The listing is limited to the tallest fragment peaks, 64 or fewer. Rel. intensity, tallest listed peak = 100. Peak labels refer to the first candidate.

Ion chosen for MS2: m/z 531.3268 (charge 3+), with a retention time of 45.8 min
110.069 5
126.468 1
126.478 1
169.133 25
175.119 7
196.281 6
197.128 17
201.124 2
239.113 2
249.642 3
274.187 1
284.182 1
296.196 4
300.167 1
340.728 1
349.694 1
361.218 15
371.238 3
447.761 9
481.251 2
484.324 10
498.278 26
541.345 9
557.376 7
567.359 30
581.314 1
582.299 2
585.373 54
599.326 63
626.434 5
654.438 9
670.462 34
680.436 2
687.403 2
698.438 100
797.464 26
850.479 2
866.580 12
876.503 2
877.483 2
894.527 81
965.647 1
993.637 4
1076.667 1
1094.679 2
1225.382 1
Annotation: y1 (175.119) | y2 (274.187) | y3 (361.218) | y4 (498.278) | y4^2 (249.642) | y5 (599.326) | y5^2 (300.167) | y7 (797.464) | y8 (894.527) | y8^2 (447.761) | b3 (371.238) | b4 (484.324) | b5 (585.373) | b9 (993.637) | b10 (1094.679) | y4-17 (481.251) | y5-18 (581.314) | y5-17 (582.299) | y8-18 (876.503) | y8-17 (877.483) | b5-18 (567.359) | b5-18^2 (284.182) | b6-18 (680.436) | b6-18^2 (340.728) | b10-18 (1076.667) | a5 (557.376) | a9 (965.647) | internal-PV-28 (169.133) | internal-PV (197.128) | internal-VT (201.124) | internal-TH (239.113) | internal-PVV (296.196) | imm. H (110.069)
First choice: RITLTLPVVTHSVR (almost certain)
Error: +1.0 ppm
Matched intensity: 69%
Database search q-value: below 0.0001
Organism: Sordaria macrospora
Stretches of unproven order: R1-T3

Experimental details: The sample was obtained from Sordaria macrospora. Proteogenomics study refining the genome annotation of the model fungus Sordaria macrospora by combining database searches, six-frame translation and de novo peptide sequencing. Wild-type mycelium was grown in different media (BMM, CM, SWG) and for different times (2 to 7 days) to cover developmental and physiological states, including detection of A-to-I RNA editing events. Sample details: strain: R19027 (wild type); genotype: wild type; genome: PRJNA391581; material: mycelium; time: 7 days; medium: BMM liquid medium; method: trypsin digestion, pH 8. Cleavage enzyme: trypsin.